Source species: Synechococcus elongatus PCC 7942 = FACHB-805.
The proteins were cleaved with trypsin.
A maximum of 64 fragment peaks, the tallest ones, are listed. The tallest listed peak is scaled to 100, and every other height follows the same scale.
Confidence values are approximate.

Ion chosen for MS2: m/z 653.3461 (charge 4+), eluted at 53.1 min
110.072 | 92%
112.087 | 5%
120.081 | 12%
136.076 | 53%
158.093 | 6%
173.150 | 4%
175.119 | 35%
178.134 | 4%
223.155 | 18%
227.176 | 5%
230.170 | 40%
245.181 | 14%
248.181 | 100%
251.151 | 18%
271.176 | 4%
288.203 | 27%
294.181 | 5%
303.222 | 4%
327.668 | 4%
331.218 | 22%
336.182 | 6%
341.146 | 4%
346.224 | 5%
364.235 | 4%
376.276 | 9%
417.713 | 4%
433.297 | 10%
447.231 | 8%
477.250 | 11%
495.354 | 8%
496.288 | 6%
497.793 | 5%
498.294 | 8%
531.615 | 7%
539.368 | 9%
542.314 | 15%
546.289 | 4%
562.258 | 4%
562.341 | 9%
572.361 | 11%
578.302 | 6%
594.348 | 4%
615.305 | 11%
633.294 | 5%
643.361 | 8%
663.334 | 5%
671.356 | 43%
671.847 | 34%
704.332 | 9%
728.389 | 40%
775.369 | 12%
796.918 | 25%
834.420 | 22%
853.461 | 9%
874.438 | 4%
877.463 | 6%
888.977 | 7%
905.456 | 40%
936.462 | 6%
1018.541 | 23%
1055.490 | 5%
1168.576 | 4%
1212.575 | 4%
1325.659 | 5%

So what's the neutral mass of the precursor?
First m/z − 1.00728, then × 4: 2609.355 Da.

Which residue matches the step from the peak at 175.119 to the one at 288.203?
Measured gap 113.084 versus residue mass 113.084: a match to leucine or isoleucine (L/I).

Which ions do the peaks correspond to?
immonium H 110.072
immonium R-NH3 112.087
immonium F 120.081
immonium Y 136.076
y1-NH3 158.093
y1 175.119
int(IH-CO) 223.155
int(LL) 227.176
whole tag 230.170
int(IH) 251.151
y2-NH3 271.176
y2 288.203
a1 303.222
b1 331.218
int(PNE) 341.146
int(IHL) 364.235
y8++ 477.250
y13+++ 531.615
b3 542.314
y4 546.289
b8++ 578.302
y10++ 615.305
a4 643.361
y11-NH3++ 663.334
b4 671.356
y11++ 671.847
y12++ 728.389
y13++ 796.918
b5 834.420
y14++ 853.461
b14-H2O++ 877.463
y15++ 888.977
b6 905.456
y8-NH3 936.462
b7 1018.541
y10-NH3 1212.575
y11-NH3 1325.659

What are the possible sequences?
* (+229.16)-TPNEYAIHLLFEGGHREEIR: 0.99